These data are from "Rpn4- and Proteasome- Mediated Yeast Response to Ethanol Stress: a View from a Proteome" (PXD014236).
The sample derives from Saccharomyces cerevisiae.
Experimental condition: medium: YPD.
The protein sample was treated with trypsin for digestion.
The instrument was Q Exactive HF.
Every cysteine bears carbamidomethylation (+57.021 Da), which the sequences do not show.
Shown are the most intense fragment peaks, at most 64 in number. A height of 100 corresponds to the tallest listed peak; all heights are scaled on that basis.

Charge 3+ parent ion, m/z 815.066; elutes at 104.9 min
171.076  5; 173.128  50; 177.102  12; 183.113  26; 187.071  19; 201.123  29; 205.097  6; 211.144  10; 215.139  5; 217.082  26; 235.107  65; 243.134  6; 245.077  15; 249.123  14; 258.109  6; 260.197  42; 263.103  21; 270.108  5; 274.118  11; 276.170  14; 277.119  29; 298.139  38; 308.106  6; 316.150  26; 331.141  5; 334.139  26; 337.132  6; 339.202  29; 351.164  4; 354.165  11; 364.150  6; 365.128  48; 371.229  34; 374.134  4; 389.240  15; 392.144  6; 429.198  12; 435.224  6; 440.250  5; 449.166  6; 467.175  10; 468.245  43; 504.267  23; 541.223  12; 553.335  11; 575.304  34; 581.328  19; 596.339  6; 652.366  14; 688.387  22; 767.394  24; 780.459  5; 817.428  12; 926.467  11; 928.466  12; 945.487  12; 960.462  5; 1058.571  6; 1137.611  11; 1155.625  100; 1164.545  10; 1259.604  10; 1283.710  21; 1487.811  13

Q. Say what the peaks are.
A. 1155.625 [y10], 235.107 [internal DF-CO], 173.128 [a2], 365.128 [internal GFC], 468.245 [internal PLQE], 260.197 [y2], 298.139 [b3-H2O], 575.304 [y5], 371.229 [y3-H2O], 339.202 [internal PLQ], 201.123 [b2], 277.119 [internal FE], 183.113 [b2-H2O], 316.150 [b3], 334.139 [internal FEG], 217.082 [internal TD], 504.267 [y4], 688.387 [y6], 263.103 [internal DF], 1283.710 [y11], 581.328 [internal PLQEI], 187.071 [internal EG], 389.240 [y3], 245.077 [internal DE], 249.123 [internal FE-CO], 276.170 [internal FK], 652.366 [internal PLQEIA], 1487.811 [y13], 177.102 [internal GF-CO], 817.428 [y7], 429.198 [internal EIAD], 945.487 [y8], 928.466 [y8-NH3], 1137.611 [y10-H2O], 926.467 [y16++], 211.144 [internal PL], 258.109 [internal QE], 1058.571 [y9], 308.106 [internal FC], 449.166 [internal DFEG], 205.097 [internal GF], 243.134 [internal EI], 392.144 [internal DFE], 364.150 [internal TDF], 215.139 [internal EI-CO], 374.134 [internal DFE-H2O]

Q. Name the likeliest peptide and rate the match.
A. VTDFEGFCGFKPLQEIADELK
Match confidence: very strong, 99%